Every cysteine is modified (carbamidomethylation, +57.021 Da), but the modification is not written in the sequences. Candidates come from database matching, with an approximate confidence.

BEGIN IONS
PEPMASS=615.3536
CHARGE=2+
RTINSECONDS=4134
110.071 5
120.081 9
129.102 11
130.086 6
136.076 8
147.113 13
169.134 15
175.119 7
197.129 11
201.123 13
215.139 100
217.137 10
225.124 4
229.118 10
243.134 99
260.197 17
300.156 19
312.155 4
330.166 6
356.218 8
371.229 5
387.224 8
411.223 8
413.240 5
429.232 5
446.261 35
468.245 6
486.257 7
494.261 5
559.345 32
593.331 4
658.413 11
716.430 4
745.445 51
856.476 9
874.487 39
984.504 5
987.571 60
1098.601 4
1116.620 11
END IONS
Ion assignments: 147.11 = y1; 260.20 = y2; 446.26 = y4; 559.35 = y5; 658.41 = y6; 745.45 = y7; 874.49 = y8; 987.57 = y9; 1116.62 = y10; 243.13 = b2; 356.22 = b3; 129.10 = y1-H2O; 130.09 = y1-NH3; 371.23 = y3-H2O; 429.23 = y4-NH3; 856.48 = y8-H2O; 1098.60 = y10-H2O; 225.12 = b2-H2O; 215.14 = a2; 300.16 = int(IGE); 312.16 = int(LES-H2O); 330.17 = int(LES); 413.24 = int(IGEL)
Suggested sequence: LELESVIGELK
Certainty: 99%
Modifications: none
Mass error: +1.0 ppm
Intensity explained: 81%
Bonds covered: 9 of 10
Stretches of unproven order: G8-E9

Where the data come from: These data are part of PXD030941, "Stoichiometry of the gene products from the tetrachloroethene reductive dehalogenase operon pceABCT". The sample derives from Dehalobacter restrictus. The peptides come from proteins digested with trypsin. Instrument: Orbitrap Exploris 480; fragmentation: HCD.